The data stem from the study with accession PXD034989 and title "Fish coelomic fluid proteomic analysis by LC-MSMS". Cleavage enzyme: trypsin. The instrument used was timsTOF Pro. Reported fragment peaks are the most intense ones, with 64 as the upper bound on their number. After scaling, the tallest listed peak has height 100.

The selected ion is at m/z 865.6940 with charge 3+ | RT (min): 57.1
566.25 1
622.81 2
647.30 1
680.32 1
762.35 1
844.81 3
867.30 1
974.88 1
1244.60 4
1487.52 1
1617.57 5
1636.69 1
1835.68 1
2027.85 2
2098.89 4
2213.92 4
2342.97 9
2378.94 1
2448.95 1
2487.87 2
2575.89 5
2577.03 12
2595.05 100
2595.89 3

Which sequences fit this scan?
* DHEDAENFDYDHEAFLGQDEAK 0.99

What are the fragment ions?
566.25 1 none
622.81 2 y11++
647.30 1 y6+
680.32 1 y12++
762.35 1 none
844.81 3 b14++
867.30 1 none
974.88 1 b16++
1244.60 4 y11+
1487.52 1 none
1617.57 5 b13+
1636.69 1 none
1835.68 1 b15+
2027.85 2 y17+
2098.89 4 y18+
2213.92 4 y19+
2342.97 9 y20+
2378.94 1 none
2448.95 1 b21+
2487.87 2 none
2575.89 5 none
2577.03 12 none
2595.05 100 precursor+
2595.89 3 none

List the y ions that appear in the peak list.
y6, y11, y12, y17, y18, y19 and y20.

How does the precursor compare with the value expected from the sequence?
Since the calculated m/z is 865.6896, the error works out to +5.1 ppm.

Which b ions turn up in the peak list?
b13, b14, b15, b16 and b21.